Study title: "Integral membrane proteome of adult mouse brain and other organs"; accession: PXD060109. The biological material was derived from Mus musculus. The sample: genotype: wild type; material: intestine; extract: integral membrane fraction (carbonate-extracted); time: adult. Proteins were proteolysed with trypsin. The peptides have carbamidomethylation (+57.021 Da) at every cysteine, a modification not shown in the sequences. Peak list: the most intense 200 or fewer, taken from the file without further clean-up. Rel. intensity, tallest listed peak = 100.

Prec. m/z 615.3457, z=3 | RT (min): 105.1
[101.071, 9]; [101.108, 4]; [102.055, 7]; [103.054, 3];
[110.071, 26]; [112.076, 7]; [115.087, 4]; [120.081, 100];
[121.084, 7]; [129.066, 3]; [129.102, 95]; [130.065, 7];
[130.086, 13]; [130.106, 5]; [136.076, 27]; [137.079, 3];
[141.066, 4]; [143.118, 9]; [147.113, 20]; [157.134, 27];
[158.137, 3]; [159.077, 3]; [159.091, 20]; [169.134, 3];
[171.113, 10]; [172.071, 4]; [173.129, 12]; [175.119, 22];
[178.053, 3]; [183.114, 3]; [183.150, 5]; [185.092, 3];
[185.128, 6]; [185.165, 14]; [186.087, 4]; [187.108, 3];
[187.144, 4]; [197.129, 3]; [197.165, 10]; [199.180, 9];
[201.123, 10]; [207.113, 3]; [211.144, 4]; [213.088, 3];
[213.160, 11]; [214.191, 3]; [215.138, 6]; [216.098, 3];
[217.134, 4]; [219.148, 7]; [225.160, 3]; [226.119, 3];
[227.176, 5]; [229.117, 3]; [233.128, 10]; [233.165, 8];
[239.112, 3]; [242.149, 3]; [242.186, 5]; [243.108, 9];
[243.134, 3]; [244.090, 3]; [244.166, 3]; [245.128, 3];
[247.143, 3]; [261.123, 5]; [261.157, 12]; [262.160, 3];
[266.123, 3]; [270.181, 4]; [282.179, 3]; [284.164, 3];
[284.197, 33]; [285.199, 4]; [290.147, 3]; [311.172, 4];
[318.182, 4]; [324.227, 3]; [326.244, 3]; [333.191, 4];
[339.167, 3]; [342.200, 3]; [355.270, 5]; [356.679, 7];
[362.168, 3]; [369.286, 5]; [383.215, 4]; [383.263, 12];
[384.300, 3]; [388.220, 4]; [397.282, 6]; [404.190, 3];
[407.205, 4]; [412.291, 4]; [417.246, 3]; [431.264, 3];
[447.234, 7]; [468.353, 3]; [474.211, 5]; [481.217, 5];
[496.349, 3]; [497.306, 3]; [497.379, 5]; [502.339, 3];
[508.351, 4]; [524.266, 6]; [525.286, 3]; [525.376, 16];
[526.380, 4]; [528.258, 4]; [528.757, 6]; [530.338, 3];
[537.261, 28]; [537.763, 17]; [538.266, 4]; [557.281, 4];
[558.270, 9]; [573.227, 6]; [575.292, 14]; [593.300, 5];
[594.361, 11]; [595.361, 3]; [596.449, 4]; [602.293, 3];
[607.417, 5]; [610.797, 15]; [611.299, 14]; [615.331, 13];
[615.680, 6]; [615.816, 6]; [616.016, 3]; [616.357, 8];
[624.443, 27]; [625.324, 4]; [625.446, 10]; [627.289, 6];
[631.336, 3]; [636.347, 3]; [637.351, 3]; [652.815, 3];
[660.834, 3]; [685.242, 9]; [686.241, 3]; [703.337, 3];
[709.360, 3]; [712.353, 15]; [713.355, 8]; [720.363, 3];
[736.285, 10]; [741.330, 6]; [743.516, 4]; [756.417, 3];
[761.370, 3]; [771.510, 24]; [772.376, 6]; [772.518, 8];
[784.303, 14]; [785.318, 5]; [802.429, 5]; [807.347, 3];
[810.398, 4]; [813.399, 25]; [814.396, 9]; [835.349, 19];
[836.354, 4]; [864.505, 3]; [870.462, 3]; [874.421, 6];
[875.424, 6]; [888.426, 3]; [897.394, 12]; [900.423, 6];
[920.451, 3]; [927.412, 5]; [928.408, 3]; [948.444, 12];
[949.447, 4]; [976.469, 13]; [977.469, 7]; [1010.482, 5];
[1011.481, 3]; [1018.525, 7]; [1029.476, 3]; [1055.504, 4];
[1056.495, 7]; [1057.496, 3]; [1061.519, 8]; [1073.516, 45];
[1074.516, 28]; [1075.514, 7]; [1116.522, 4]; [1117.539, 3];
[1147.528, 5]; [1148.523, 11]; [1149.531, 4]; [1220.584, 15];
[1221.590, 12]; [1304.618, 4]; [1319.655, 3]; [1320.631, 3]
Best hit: KLGLLVFPYTHQNWK
Confidence: 99%
PTMs: none
Chemical formula: C90H134N22O20
Error: +0.4 ppm
Precursor neutral mass: 1843.015 Da
Explained peaks:
147.11 y1
333.19 y2
447.23 y3
575.29 y4
712.35 y5
356.68 y5^2
813.40 y6
407.21 y6^2
976.47 y7
1073.52 y8
537.26 y8^2
1220.58 y9
610.80 y9^2
1319.66 y10
242.19 b2
412.29 b4
525.38 b5
624.44 b6
771.51 b7
756.42 b13^2
129.10 y1-H2O
130.09 y1-NH3
557.28 y4-H2O
558.27 y4-NH3
1055.50 y8-H2O
1056.50 y8-NH3
528.26 y8-H2O^2
225.16 b2-NH3
282.18 b3-NH3
508.35 b5-NH3
607.42 b6-NH3
101.11 a1
214.19 a2
497.38 a5
596.45 a6
743.52 a7
143.12 int(LG-CO)
171.11 int(LG)
185.17 int(LV-CO)
199.18 int(LL-CO)
213.16 int(LV)
217.13 int(FP-CO)
219.15 int(VF-CO)
227.18 int(LL)
233.13 int(PY-CO)
239.11 int(TH)
243.11 int(QN)
245.13 int(FP)
247.14 int(VF)
261.12 int(PY)
266.12 int(HQ)
284.20 int(LGL)
326.24 int(LLV)
362.17 int(PYT)
383.26 int(GLLV)
397.28 int(LGLL)
481.22 int(THQN)
627.29 int(PYTHQ)
741.33 int(PYTHQN)
101.07 immonium Q
110.07 immonium H
120.08 immonium F
136.08 immonium Y
159.09 immonium W
121.08 immonium F 13C
130.11 y1-H2O 13C
137.08 immonium Y 13C
285.20 int(LGL) 13C
526.38 b5 13C
537.76 y8^2 13C
538.27 y8^2 13C2
611.30 y9^2 13C
625.45 b6 13C
713.36 y5 13C
772.52 b7 13C
814.40 y6 13C
977.47 y7 13C
1057.50 y8-NH3 13C
1074.52 y8 13C
1075.51 y8 13C2
1221.59 y9 13C